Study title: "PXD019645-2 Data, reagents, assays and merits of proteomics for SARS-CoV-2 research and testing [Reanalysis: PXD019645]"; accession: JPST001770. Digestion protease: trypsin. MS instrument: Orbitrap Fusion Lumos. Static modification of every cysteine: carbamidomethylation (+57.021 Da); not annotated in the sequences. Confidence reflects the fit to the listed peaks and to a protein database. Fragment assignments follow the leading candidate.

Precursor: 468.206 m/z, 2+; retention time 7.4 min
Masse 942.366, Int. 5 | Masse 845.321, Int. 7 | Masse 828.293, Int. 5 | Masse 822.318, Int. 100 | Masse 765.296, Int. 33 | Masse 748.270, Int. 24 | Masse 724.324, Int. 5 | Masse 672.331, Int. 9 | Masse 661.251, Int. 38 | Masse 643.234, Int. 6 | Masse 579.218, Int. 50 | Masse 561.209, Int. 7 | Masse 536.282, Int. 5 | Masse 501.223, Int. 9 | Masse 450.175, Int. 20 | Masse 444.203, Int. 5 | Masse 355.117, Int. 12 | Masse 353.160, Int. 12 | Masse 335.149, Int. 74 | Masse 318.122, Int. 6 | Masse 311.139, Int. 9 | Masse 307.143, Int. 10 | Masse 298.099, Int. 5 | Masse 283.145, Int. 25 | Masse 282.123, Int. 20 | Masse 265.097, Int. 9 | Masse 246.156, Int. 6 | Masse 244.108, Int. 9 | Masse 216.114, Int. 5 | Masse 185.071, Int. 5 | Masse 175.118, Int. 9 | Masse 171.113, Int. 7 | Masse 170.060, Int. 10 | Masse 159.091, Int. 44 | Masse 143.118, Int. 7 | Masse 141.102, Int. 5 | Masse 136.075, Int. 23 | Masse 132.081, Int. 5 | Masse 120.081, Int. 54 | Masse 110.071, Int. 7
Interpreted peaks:
143.118 a2
159.091 W immonium
171.113 b2
175.118 y1
216.114 int. GW-CO
244.108 int. GW
318.122 y2-NH3
335.149 y2
450.175 y3
561.209 y4-H2O
579.218 y4
748.270 y5-NH3
765.296 y5
822.318 y6
Match: LGWEDCR
ID confidence: 99%
Alternative assignments: none found
PTMs: only the fixed ones; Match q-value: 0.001; Observed mass: 934.397 Da; Residues the ladder does not order: none